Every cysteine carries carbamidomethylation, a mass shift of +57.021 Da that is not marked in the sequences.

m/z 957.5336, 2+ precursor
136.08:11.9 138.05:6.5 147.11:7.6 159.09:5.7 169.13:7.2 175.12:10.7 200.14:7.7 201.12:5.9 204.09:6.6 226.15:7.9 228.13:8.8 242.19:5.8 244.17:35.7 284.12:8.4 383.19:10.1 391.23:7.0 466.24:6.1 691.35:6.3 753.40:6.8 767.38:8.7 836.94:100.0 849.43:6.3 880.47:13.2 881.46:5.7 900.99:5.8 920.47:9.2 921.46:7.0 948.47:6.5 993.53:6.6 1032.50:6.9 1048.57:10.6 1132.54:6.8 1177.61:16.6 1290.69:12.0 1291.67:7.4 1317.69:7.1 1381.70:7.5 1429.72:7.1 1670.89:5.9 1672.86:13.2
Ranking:
#1 LKPADVLEKAEELSFPK [99%]
Monoisotopic mass: 1913.0510 Da | Precursor error: +0.9 ppm | Matched intensity: 64% | Backbone bonds with an ion: 10 of 16 | Organism: Nasonia vitripennis
Fragment annotation: 147.11 (y1); 200.14 (internal KA); 201.12 (internal LS); 226.15 (y2-H2O); 242.19 (b2); 244.17 (y2); 284.12 (internal PAD); 383.19 (internal PADV); 391.23 (y3); 753.40 (b14-H2O++); 836.94 (y15++); 849.43 (y7); 900.99 (y16++); 920.47 (y8); 1048.57 (y9); 1177.61 (y10); 1290.69 (y11); 1670.89 (b15); 1672.86 (y15)

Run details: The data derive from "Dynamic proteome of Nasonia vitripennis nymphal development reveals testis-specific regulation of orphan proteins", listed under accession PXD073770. The sample comes from Nasonia vitripennis. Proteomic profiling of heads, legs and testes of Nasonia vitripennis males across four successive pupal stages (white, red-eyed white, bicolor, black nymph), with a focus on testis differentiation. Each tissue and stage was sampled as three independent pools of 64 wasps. The digestion used trypsin. Instrument | Q Exactive HF.